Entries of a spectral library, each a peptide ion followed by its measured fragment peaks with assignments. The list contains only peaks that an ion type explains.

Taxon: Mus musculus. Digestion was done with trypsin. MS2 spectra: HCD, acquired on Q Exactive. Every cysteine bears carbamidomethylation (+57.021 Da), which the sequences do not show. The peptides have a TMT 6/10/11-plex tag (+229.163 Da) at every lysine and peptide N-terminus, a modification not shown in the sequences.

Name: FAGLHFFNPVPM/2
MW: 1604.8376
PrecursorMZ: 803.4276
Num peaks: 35
110.072 98 imm. H
120.081 23 imm. F
169.134 12 int(PV-28)
197.128 2 int(PV)
212.103 3 int(NP)
230.170 16 cleaved tag
247.111 40 y2
257.140 3 int(HF-28)
262.119 4 int(FN)
267.149 6 int(FF-28)
285.135 4 int(HF)
295.144 4 int(FF)
311.171 4 int(NPV)
349.243 1 a1
377.239 5 b1
409.187 3 int(FFN)
420.281 1 a2
448.275 6 b2
451.758 41 b6^2+
505.297 25 b3
506.240 3 int(FFNP)
525.292 15 b7^2+
546.247 2 int(HFFN)
573.309 6 b8-18^2+
582.314 31 b8^2+
590.387 17 a4
618.381 100 b4
630.840 16 b9^2+
727.445 11 a5
755.440 36 b5
874.514 7 a6
902.508 9 b6
1021.582 1 a7
1049.578 4 b7
1163.620 6 b8
Posterior probability: 99%